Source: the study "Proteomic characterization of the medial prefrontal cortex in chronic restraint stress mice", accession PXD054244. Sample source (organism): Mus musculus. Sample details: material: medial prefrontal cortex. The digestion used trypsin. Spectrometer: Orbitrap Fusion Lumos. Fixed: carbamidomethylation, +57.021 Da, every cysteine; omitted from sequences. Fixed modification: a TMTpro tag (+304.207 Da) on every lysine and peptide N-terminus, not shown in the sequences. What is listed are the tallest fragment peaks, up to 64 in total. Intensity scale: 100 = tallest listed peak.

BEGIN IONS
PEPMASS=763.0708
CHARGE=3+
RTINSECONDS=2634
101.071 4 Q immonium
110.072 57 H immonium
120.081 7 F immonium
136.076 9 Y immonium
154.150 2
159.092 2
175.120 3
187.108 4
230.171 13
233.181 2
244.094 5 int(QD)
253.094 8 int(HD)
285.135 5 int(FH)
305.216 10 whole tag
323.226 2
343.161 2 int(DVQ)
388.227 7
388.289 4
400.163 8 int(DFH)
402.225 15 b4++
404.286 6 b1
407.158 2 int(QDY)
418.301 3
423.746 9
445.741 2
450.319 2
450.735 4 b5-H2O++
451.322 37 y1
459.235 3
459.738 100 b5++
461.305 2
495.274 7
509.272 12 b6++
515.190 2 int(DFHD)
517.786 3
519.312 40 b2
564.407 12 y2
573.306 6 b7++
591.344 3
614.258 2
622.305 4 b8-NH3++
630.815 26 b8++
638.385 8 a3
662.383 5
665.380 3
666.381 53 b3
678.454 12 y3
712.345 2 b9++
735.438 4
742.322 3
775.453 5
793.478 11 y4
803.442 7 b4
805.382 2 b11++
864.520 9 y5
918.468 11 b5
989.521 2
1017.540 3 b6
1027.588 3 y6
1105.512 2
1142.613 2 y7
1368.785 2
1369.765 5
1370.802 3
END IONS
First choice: VDFHDVQDYADNIK (confidence 0.99)
Mods: only the fixed ones
Elemental formula: C90[13C]14H157N21[15N]4O32
Theoretical neutral mass: 2286.1778 Da
Share of listed intensity explained: 82%
Bond coverage: 13 of 13
Protein: Ras-related protein Rab-24 (Rab24, P35290)
Location: 134-147
Neutral mass: 2286.191 Da
Order not fixed by the main ion series: none